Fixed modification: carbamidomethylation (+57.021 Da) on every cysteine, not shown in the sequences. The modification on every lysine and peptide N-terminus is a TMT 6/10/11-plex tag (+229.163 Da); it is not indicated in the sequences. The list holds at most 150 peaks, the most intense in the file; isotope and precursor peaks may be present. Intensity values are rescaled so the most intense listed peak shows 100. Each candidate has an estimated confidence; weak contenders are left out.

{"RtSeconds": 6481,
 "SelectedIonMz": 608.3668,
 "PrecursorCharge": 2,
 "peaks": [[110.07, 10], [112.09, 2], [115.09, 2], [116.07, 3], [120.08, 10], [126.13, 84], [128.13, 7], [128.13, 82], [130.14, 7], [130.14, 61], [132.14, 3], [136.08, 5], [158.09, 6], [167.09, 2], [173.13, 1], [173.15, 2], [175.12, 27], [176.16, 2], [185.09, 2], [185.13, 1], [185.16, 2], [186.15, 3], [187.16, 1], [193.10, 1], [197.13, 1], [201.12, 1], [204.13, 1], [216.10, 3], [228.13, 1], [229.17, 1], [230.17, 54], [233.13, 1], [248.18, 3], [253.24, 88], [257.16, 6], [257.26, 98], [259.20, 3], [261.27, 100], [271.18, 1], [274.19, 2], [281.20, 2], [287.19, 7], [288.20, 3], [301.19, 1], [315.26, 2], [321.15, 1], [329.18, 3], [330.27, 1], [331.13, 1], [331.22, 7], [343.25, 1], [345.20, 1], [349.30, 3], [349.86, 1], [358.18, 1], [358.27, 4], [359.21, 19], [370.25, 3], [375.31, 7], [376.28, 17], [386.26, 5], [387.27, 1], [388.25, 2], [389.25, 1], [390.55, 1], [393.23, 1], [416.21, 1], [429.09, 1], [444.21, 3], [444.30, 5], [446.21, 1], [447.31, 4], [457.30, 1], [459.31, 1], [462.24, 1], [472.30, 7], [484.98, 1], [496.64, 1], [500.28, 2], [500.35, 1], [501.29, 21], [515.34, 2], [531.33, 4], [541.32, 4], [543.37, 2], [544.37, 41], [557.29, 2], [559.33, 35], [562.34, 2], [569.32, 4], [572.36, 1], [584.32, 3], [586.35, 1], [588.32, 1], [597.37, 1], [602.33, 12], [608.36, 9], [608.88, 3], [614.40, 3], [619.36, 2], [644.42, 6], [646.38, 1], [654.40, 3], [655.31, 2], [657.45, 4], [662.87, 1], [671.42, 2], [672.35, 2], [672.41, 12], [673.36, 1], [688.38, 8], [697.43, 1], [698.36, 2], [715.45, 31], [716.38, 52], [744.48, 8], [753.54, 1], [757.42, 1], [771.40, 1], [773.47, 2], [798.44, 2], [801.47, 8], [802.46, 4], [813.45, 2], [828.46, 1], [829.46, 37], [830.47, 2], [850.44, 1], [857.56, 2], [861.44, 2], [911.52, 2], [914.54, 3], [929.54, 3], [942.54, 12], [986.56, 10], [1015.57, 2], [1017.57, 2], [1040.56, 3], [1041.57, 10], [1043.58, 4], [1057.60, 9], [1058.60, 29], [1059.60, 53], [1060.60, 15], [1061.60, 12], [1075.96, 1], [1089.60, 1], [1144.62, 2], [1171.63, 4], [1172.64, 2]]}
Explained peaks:
175.12,y1 +R
274.19,y2 +V
387.27,y3 +L
500.35,y4 +L
614.40,y5 +N
715.45,y6 +T
929.54,y8 +VD
287.19,b1 +G
386.26,b2 +V
501.29,b3 +D
602.33,b4 +T
716.38,b5 +N
829.46,b6 +L
942.54,b7 +L
158.09,y1-NH3
257.16,y2-NH3
370.25,y3-NH3
597.37,y5-NH3
697.43,y6-H2O
813.45,y7-NH3
584.32,b4-H2O
698.36,b5-H2O
259.20,a1
358.27,a2
688.38,a5
801.47,a6
608.36,precursor++
329.18,internal-TNL
331.13,internal-DTN
444.21,internal-DTNL
112.09,imm(R-NH3)
230.17,tag ion
126.13,reporter
128.13,reporter
128.13,reporter
130.14,reporter
130.14,reporter
830.47,b6 13C
Candidate: GVDTNLLVR
Estimated confidence: confident, 99%
Mods: only the fixed ones
Chemical formula: C50[13C]4H95N14[15N]O16
Theoretical neutral mass: 1214.7186 Da
Precursor error: +0.4 ppm
Intensity explained: 43%
Bond coverage: 8 of 8
Neutral mass: 1214.719 Da
Peptide ends: one end was not made by the enzyme

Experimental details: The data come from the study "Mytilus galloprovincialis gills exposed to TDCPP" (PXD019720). The material is from Mytilus galloprovincialis. Recorded for this sample: run type: fraction series; material: gills; mixed conditions: control, solvent control (acetone) and TDCPP 10 µg/L at 7 and 28 days; extract: high pH reversed-phase peptide fraction; fraction: fraction 5. Digestion was done with trypsin. Acquired on LTQ Orbitrap Elite.